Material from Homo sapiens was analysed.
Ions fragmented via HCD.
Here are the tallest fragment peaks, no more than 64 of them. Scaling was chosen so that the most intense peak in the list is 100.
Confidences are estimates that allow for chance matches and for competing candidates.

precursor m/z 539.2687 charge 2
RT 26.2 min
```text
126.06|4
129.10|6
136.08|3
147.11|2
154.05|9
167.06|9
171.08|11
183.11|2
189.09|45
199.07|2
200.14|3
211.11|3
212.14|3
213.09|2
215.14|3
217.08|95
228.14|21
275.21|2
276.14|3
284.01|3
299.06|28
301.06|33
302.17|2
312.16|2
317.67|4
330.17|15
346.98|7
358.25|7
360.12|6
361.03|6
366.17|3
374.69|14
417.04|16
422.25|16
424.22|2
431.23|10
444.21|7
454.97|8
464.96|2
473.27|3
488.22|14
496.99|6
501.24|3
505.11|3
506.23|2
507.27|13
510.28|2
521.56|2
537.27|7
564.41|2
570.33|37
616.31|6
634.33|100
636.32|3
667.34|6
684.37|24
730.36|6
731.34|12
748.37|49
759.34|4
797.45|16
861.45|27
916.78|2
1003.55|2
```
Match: SEINPDM(+15.99)KK [confident]
Mods: oxidation on M7; Monoisotopic mass: 1076.5172 Da; Error: +5.2 ppm; Protein: Adhesion G protein-coupled receptor E5 (ADGRE5, P48960); Organism: Homo sapiens; Measured neutral mass: 1076.523 Da
Explained peaks: 129.10 = y1-H2O | 147.11 = y1 | 189.09 = a2 | 199.07 = b2-H2O | 200.14 = int IN-CO | 213.09 = int PD | 217.08 = b2 | 228.14 = int IN | 275.21 = y2 | 276.14 = int M(+15.99)K | 302.17 = a3 | 312.16 = b3-H2O | 317.67 = y5²⁺ | 330.17 = b3 | 358.25 = y3-CH4SO | 360.12 = int PDM(+15.99) | 366.17 = y6-NH3²⁺ | 374.69 = y6²⁺ | 422.25 = y3 | 431.23 = y7²⁺ | 444.21 = b4 | 473.27 = y4-CH4SO | 488.22 = int PDM(+15.99)K | 507.27 = prec-CH4SO²⁺ | 537.27 = y4 | 570.33 = y5-CH4SO | 616.31 = y5-H2O | 634.33 = y5 | 684.37 = y6-CH4SO | 730.36 = y6-H2O | 731.34 = y6-NH3 | 748.37 = y6 | 797.45 = y7-CH4SO | 861.45 = y7